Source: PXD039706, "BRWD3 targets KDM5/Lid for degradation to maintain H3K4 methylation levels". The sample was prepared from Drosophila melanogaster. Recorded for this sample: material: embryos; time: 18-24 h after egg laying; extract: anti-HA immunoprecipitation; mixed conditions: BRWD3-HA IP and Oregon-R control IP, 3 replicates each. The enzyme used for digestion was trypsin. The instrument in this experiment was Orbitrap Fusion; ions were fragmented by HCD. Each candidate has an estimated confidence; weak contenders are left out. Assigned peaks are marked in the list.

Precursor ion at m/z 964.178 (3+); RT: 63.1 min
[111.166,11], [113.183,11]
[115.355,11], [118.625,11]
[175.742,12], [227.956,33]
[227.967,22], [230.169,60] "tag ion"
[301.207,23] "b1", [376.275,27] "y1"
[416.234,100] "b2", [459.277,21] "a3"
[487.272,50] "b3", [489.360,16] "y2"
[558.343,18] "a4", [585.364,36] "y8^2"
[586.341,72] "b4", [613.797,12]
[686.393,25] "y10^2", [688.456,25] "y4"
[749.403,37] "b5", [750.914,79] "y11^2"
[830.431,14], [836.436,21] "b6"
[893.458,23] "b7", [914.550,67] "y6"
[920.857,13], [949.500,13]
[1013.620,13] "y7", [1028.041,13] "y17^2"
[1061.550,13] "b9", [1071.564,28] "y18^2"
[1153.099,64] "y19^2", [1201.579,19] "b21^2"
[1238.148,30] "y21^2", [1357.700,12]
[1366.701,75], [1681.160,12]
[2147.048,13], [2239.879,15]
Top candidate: [TMT6plex]-ADAVYSGPALTDESDRVPEAQLK[TMT6plex]
Confidence: very high
Formula: C120[13C]8H206N30[15N]2O43
Bond coverage: 16 of 22
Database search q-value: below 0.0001
Neutral mass: 2889.512 Da